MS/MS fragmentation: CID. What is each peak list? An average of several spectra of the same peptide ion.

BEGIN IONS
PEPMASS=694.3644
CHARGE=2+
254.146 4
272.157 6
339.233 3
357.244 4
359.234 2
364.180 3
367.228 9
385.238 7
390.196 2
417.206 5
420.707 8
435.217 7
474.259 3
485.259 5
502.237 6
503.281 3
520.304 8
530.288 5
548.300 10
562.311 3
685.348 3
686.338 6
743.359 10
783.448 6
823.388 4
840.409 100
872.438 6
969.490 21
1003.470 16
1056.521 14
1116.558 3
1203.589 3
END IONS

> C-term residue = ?
R (arginine).

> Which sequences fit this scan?
ALSLYPGPDDALR (confidence 0.99)

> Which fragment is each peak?
b3-H2O (254.15), b3 (272.16), a4 (357.24), y3 (359.23), SLY internal (364.18), b4-H2O (367.23), b4 (385.24), y8^2 (420.71), y4 (474.26), y9^2 (502.24), a5 (520.30), b5-H2O (530.29), b5 (548.30), precursor-H2O^2 (685.35), y6 (686.34), y7 (743.36), y8-NH3 (823.39), y8 (840.41), y9 (1003.47), y10 (1116.56), y11 (1203.59)

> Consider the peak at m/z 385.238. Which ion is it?
m/z 385.238 corresponds to b4, i.e. the first 4 residues (ALSL), charge 1+.

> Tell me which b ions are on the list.
b3, b4 and b5.

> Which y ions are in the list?
y3, y4, y6, y7, y8, y9, y10 and y11.